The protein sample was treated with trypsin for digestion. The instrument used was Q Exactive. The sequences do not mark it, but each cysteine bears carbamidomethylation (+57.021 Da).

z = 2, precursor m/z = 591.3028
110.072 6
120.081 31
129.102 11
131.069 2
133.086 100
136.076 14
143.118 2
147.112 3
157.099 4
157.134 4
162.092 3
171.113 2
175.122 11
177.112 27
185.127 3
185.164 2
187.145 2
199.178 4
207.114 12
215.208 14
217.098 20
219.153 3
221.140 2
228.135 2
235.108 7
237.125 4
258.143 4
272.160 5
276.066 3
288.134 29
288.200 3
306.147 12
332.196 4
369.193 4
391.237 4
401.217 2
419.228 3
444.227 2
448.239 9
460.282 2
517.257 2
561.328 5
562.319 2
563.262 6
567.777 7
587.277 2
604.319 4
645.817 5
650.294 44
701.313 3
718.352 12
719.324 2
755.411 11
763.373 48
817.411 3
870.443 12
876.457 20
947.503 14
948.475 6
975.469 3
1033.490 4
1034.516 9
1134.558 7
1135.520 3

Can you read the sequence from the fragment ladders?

With m/z 591.3028 and charge 2+, the precursor has a neutral mass of 1180.591 Da.

Series: y; read from: C-terminus; start: water plus a proton (19.018):
y1 175.122: +156.104 = R
y2 288.200: +113.078 = L/I
y3 448.239: +160.039 = C(+57.02)
y4 563.262: +115.023 = D
y5 650.294: +87.032 = S
y6 763.373: +113.079 = L/I
y7 876.457: +113.084 = L/I
y8 947.503: +71.046 = A
y9 1034.516: +87.013 = S
Remainder from the last y ion to MH+: 147.08 = F

b series (read from the N-terminus; start 1.007, a proton):
b2 235.108: +234.101 = a gap that could be A + Y, or F + S, or H + P
b3 306.147: +71.039 = A
b4 419.228: +113.081 = L/I

Sequence matched: FSALLSDCIR (theoretical mass 1180.591 Da). Note that the steps do not separate L from I.

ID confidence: 99%
Peak assignments:
120.081 imm. F
157.134 int. AL-CO
175.122 y1
185.127 int. AL
207.114 a2
217.098 b2-H2O
235.108 b2
272.160 int. SAL
276.066 int. DC
288.134 b3-H2O
288.200 y2
306.147 b3
391.237 a4
401.217 b4-H2O
419.228 b4
448.239 y3
563.262 y4
650.294 y5
763.373 y6
876.457 y7
947.503 y8
1034.516 y9